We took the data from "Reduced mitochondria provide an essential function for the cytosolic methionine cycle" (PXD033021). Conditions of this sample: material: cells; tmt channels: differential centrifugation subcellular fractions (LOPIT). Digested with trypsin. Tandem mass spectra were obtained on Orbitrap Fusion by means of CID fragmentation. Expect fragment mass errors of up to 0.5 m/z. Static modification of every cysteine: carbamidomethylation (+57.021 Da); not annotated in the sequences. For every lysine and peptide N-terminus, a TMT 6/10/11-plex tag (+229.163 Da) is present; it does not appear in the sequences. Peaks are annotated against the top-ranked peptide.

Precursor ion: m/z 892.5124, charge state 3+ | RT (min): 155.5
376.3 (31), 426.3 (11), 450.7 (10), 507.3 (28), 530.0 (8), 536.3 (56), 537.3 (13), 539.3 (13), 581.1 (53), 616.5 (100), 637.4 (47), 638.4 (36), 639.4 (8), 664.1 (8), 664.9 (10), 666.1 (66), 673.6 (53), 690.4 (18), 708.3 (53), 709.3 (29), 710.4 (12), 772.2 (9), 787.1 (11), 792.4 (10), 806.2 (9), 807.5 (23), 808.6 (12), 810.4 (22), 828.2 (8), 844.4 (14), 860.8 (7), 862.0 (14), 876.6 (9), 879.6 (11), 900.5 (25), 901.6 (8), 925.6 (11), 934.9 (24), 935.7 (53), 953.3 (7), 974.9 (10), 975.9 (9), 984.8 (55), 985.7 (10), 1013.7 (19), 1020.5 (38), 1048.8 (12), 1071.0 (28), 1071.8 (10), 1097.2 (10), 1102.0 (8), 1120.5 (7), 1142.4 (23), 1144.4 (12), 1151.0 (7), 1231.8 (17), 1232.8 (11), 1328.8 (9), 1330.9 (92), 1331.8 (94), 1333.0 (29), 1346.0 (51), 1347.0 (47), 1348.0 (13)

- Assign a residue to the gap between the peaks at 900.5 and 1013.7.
  gap=113.2; residue=leucine or isoleucine (L/I); residue mass=113.1

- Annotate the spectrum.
  616.5 is b9++, 1331.8 is b10 isotope, 1330.9 is b10, 666.1 is b10++, 536.3 is y2, 984.8 is b16++, 708.3 is y4, 673.6 is y10++, 1346.0 is y10, 637.4 is y3, 1347.0 is y10 isotope, 1020.5 is b17++, 376.3 is y1, 709.3 is y4 isotope, 900.5 is b6, 934.9 is b15++, 807.5 is y5, 1013.7 is b7, 690.4 is y4-H2O, 537.3 is y2 isotope, 539.3 is b3-H2O, 808.6 is y5 isotope, 879.6 is y14-H2O++, 901.6 is b6 isotope, 953.3 is y15++

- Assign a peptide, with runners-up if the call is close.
  QAQTIEIFAVPSLQLVATCK [near certain, 99%]

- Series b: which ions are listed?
  b6, b7, b9, b10, b15, b16 and b17.

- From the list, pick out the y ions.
  y1, y2, y3, y4, y5, y10 and y15.

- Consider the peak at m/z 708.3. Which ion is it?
  The ion at m/z 708.3 is y4, corresponding to the last 4 residues (ATCK), charge 1+.

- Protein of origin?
  Microtubule-associated protein (PAPYR_3485, A0ABQ8USV7), residues 673 to 692.